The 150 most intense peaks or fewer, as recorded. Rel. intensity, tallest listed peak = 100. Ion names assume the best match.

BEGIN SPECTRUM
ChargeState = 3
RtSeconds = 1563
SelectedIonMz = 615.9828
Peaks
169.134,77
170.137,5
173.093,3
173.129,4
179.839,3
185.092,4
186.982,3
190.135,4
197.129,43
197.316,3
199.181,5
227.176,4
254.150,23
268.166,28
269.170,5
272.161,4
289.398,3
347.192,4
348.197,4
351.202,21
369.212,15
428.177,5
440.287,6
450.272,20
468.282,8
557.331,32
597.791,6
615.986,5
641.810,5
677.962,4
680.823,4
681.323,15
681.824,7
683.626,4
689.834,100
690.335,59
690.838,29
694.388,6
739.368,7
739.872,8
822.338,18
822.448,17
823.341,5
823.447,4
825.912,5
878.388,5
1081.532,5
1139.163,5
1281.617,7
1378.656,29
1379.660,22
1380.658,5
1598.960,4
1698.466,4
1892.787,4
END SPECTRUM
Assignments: 169.134 is a2 | 170.137 is a2 isotope | 173.093 is int AT | 185.092 is int PS | 197.129 is b2 | 254.150 is int VAT-H2O | 268.166 is b3 | 269.170 is b3 isotope | 272.161 is int VAT | 347.192 is y3 | 351.202 is b4-H2O | 369.212 is b4 | 428.177 is int PSNE | 440.287 is a5 | 450.272 is b5-H2O | 468.282 is b5 | 557.331 is y5 | 597.791 is y11++ | 615.986 is p+++ | 680.823 is y13-H2O++ | 681.323 is y13-NH3++ | 681.824 is y13-NH3++ isotope | 689.834 is y13++ | 690.335 is y13++ isotope | 690.838 is y13++ 2nd isotope | 694.388 is y6 | 739.368 is y14++ | 739.872 is y14++ isotope | 822.448 is y8 | 823.447 is y8 isotope | 1281.617 is y12 | 1378.656 is y13 | 1379.660 is y13 isotope | 1380.658 is y13 2nd isotope
Candidates, best first: {"PVATVPSNEEGAHPLAEK": 0.99}
Modifications: none | Calculated monoisotopic mass: 1844.9268 Da | Precursor mass error: -0.1 ppm | Share of listed intensity explained: 86% | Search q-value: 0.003 | Protein: DNA ligase (lig, P73196) | Position in protein: 475-492 | Protein's organism: Synechocystis sp.

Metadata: organism=Synechocystis sp. PCC 6803 substr. GT-I. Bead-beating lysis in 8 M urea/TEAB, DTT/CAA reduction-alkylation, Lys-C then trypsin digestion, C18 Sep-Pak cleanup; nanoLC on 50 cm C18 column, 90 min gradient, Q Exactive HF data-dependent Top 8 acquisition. Recorded for this sample: strain: PCC 6803 substrain GT-I; material: cells; medium: BG-11; setting: turbidostat photobioreactor, artificial day-night light regime, 7% CO2. The proteins underwent trypsin digestion. MS2 spectra: HCD, acquired on Q Exactive HF.